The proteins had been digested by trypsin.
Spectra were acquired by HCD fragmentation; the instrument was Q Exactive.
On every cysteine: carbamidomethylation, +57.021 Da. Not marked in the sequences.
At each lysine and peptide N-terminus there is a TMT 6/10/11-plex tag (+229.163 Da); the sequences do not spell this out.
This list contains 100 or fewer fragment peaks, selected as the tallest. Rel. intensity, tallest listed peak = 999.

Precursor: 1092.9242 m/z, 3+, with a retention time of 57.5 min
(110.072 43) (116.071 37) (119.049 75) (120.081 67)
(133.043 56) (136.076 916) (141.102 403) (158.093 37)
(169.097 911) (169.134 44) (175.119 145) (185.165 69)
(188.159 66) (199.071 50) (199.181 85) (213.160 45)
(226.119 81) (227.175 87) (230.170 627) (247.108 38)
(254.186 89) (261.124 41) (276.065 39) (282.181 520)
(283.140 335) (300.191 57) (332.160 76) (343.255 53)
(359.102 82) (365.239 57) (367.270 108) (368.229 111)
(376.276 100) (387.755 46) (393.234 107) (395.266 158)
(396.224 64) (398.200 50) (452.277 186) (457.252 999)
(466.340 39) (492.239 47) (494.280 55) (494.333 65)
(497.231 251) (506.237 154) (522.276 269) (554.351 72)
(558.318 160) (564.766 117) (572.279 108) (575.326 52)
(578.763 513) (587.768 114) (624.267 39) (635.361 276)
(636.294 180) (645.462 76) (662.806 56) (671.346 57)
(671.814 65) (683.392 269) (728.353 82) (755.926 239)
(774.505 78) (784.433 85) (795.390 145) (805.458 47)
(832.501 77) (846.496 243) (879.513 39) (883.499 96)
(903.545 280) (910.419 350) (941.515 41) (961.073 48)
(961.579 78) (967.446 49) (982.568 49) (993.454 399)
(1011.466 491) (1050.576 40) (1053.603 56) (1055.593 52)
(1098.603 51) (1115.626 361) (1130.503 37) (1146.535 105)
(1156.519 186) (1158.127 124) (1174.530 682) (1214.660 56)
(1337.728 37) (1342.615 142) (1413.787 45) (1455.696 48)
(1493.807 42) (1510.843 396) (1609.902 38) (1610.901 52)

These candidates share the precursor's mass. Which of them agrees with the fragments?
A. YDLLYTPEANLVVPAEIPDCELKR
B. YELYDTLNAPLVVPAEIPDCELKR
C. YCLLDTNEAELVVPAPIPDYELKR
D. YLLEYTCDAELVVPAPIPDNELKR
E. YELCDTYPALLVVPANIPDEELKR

E
Matches (b and y ions) = 5 for A, 7 for B, 6 for C, 5 for D and 22 for E.

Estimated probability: 0.99
Ions assigned: 175.119: y1 | 645.462: y3 | 774.505: y4 | 387.755: y4 2+ | 903.545: y5 | 452.277: y5 2+ | 1115.626: y7 | 558.318: y7 2+ | 1413.787: y10 | 1510.843: y11 | 755.926: y11 2+ | 1609.902: y12 | 805.458: y12 2+ | 393.234: b1 | 522.276: b2 | 635.361: b3 | 795.390: b4 | 910.419: b5 | 1011.466: b6 | 1174.530: b7 | 1342.615: b9 | 1455.696: b10 | 158.093: y1-NH3 | 1098.603: y7-NH3 | 1493.807: y11-NH3 | 993.454: b6-H2O | 1156.519: b7-H2O | 365.239: a1 | 494.280: a2 | 1146.535: a7 | 141.102: PA-CO internal | 169.097: PA internal | 185.165: LV-CO internal | 199.181: LL-CO internal | 213.160: LV internal | 227.175: LL internal | 261.124: YP internal | 276.065: CD internal | 282.181: PAL internal | 283.140: PAN internal | 332.160: YPA internal | 395.266: PALL internal | 396.224: PANI internal | 494.333: PALLV internal | 941.515: PDEELK internal | 133.043: imm. C(cam) | 136.076: imm. Y | 230.170: whole tag | 1610.901: y12 iso1